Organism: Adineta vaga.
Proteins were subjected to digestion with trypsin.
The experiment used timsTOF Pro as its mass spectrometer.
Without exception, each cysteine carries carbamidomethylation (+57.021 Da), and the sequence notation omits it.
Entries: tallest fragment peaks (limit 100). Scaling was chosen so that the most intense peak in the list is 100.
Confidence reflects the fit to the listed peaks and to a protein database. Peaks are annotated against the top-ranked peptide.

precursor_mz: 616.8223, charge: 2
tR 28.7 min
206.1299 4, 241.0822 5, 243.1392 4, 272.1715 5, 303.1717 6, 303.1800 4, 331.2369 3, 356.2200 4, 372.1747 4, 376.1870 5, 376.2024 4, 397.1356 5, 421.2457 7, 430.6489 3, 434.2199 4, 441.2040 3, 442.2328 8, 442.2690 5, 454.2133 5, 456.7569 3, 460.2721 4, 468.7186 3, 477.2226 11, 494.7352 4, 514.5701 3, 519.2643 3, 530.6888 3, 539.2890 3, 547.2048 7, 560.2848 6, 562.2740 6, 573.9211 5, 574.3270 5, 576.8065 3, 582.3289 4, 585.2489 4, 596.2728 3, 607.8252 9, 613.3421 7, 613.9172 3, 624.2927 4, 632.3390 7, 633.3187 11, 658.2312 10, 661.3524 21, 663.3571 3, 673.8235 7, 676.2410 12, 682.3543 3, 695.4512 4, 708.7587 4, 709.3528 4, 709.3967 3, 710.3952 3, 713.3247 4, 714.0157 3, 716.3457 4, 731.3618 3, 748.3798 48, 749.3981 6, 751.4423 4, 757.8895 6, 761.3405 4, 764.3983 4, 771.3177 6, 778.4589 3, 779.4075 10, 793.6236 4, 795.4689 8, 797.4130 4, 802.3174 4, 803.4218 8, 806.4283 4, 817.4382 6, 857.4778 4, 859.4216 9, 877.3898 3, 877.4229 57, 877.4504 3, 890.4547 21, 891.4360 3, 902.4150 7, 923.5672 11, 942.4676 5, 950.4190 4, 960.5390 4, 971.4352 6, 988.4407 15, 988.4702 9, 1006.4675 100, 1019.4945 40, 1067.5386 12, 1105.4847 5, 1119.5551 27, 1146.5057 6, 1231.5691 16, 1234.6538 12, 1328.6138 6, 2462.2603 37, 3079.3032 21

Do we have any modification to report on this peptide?
Nope.

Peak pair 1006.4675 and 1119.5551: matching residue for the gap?
The observed gap, 113.0876, agrees with the residue mass of leucine or isoleucine (L/I), 113.0841.

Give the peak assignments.
331.2369: y3 | 356.2200: b3 | 372.1747: int LEE | 442.2690: y4-H2O | 460.2721: y4 | 494.7352: y9-H2O++ | 560.2848: y10++ | 574.3270: y5 | 607.8252: prec-H2O++ | 661.3524: y6 | 731.3618: y7-NH3 | 748.3798: y7 | 859.4216: y8-H2O | 877.4229: y8 | 902.4150: b8 | 988.4702: y9-H2O | 1006.4675: y9 | 1119.5551: y10

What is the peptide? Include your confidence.
ILEESSNEIAK - 90%; else ILEESSNELAK - 10%
I/L variants: identical fragment masses.

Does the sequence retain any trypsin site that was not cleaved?
No missed sites.